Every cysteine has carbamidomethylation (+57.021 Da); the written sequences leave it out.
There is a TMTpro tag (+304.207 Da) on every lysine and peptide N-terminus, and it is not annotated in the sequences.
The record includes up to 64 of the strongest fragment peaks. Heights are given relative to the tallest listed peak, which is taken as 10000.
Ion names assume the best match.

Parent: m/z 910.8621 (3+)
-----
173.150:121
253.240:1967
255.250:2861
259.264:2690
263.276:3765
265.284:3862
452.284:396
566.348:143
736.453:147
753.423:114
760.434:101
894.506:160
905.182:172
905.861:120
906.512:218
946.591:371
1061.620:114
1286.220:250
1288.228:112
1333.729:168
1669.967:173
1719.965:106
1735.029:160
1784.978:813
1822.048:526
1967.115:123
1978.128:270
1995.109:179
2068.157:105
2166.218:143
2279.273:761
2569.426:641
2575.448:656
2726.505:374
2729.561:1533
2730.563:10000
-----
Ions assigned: b1 452.28; y2 566.35; y4 736.45; b4 753.42; y15+++ 760.43; precursor-NH3+++ 905.18; y6 946.59; y7 1061.62; b9 1669.97; b10 1784.98; a12 1967.12; y12 1978.13; b12 1995.11; y15 2279.27; precursor 2730.56
First choice: FPGFLENQKDPLAVDK - moderate, 80% or anything else - very weak, 20%

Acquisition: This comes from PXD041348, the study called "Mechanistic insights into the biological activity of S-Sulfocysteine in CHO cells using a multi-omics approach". Taxon: Cricetulus griseus. Sample conditions: run type: fraction series; strain: CHO-K1 GS; material: cells; extract: tryptic peptides, high pH reversed-phase fraction; fraction: fraction 4. Protein cleavage by trypsin. Recorded on timsTOF Pro.